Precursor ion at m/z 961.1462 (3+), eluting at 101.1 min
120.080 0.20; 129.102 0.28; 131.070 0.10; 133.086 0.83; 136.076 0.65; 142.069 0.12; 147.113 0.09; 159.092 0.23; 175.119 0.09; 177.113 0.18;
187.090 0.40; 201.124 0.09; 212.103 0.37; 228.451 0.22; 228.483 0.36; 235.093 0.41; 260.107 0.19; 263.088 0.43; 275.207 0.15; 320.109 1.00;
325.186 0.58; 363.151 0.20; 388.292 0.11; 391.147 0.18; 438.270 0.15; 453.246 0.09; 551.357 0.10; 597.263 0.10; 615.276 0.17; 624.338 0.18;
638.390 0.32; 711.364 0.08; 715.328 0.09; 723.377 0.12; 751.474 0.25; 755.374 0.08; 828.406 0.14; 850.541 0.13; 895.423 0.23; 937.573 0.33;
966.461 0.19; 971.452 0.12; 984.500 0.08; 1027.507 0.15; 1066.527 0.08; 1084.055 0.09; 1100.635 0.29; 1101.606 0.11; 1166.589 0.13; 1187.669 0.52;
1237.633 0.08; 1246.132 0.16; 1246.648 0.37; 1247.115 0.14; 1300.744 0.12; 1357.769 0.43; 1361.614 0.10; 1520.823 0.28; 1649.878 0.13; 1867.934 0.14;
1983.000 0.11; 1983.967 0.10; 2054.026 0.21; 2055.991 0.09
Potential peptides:
1. MMGAPNLIADSMEYGLSYSVISYLKK 0.99
Modified residues: none
Monoisotopic mass: 2880.4112 Da
Bonds covered: 21 of 25
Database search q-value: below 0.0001
Protein's organism: Homo sapiens
Precursor neutral mass: 2880.417 Da
Order taken from the database: P5-L7, S11-M12
Fragment matches: 129.102 y1-H2O | 136.076 imm Y | 147.113 y1 | 201.124 internal LS | 212.103 internal PN | 235.093 a2 | 260.107 internal MGA | 263.088 b2 | 275.207 y2 | 320.109 b3 | 325.186 internal PNL | 363.151 a4 | 388.292 y3 | 391.147 b4 | 438.270 internal PNLI | 551.357 y4 | 624.338 internal PNLIAD | 638.390 y5 | 715.328 b7 | 751.474 y6 | 828.406 b8 | 850.541 y7 | 937.573 y8 | 1027.507 y18(2+) | 1084.055 y19(2+) | 1100.635 y9 | 1187.669 y10 | 1237.633 y22-NH3(2+) | 1246.132 y22(2+) | 1300.744 y11 | 1357.769 y12 | 1361.614 b13 | 1520.823 y13 | 1649.878 y14 | 1867.934 y16 | 1983.000 y17 | 2054.026 y18

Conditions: The biological source of the sample is Homo sapiens. Experimental condition: strain: HEK-293T; material: nuclear extract; extract: mNeonGreen-Trap immunoprecipitation. Proteolytic enzyme: trypsin. Mass spectrometer: Orbitrap Exploris 480. Fragmentation method: HCD.